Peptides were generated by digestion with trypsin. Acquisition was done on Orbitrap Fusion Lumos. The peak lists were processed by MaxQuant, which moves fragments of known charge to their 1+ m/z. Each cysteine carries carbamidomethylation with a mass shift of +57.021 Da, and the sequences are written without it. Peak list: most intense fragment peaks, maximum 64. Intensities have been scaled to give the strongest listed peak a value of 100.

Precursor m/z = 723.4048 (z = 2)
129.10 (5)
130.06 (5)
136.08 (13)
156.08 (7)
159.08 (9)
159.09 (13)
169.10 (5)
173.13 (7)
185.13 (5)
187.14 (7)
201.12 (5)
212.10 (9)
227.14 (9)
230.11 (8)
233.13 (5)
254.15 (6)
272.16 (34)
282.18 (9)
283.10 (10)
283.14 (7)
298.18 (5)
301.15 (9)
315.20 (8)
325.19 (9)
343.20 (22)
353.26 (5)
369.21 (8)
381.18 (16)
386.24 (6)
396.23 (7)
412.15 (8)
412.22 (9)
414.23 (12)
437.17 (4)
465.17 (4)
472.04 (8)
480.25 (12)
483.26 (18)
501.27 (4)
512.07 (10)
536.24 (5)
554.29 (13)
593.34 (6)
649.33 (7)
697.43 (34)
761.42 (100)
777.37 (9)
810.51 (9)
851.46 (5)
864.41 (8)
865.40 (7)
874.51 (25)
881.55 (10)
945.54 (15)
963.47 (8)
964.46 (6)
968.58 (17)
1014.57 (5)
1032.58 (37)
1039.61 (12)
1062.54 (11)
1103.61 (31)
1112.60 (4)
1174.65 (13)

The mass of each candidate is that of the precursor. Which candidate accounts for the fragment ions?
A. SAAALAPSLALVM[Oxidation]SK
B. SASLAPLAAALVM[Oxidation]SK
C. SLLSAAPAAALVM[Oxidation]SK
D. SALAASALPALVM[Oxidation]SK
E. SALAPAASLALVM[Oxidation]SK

Selected: D, SALAASALPALVM[Oxidation]SK. Matched b and y ion counts: 8 for A, 4 for B, 4 for C, 14 for D and 8 for E.

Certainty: 0.99
Fragment annotation: y1-H2O at 129.10, b2 at 159.08, PA internal at 169.10, AL internal at 185.13, AAS-H2O internal at 212.10, AAS internal at 230.11, b3-H2O at 254.15, b3 at 272.16, ALP internal at 282.18, AASA internal at 301.15, a4 at 315.20, b4-H2O at 325.19, b4 at 343.20, SALP internal at 369.21, y3 at 381.18, a5 at 386.24, b5-H2O at 396.23, b5 at 414.23, y4 at 480.25, b6-H2O at 483.26, b6 at 501.27, b7-H2O at 554.29, y5 at 593.34, y7-CH4SO at 697.43, y7 at 761.42, y8-CH4SO at 810.51, y8 at 874.51, y9-CH4SO at 881.55, y9 at 945.54, y10-CH4SO at 968.58, y10-H2O at 1014.57, y10 at 1032.58, y11-CH4SO at 1039.61, y11 at 1103.61, y12 at 1174.65